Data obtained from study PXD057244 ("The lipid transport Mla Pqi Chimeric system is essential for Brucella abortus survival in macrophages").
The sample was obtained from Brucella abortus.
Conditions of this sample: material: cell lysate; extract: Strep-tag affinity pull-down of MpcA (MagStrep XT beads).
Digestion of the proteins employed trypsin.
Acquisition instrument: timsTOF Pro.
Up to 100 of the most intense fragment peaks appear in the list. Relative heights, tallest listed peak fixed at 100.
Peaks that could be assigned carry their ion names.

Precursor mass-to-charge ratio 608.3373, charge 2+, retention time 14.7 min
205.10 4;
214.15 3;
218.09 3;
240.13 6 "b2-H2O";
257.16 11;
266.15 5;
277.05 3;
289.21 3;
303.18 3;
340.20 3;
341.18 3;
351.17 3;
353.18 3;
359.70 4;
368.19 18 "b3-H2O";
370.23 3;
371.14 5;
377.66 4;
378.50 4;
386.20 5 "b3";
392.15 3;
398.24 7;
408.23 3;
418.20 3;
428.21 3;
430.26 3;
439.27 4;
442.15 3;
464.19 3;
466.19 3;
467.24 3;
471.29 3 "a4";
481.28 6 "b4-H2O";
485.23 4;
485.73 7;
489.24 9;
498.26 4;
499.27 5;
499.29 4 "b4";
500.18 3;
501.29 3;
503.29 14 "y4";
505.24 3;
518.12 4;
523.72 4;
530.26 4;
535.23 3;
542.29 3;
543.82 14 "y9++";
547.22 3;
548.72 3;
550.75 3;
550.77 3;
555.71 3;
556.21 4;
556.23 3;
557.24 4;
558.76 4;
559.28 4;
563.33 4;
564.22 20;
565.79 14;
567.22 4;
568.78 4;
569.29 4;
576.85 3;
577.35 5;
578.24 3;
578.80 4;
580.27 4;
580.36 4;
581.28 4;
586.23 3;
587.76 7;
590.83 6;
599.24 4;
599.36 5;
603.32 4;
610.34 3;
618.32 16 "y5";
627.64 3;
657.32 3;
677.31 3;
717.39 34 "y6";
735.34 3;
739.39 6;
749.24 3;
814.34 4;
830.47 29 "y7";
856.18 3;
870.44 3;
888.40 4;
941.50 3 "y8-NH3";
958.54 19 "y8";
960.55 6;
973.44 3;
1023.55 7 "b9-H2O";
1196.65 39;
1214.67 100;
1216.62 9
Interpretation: EKQIVDQSIR
P(correct): 0.99
Formula: C51H90N16O18; Monoisotopic mass: 1214.6619 Da; Cleavages seen: 6 of 9; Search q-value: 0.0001; Source protein: RbsA-3, ribose ABC transporter, ATP-binding protein (rbsA-3, Q578Y2); Protein positions: 388-397; Species: Brucella abortus; Precursor neutral mass: 1214.660 Da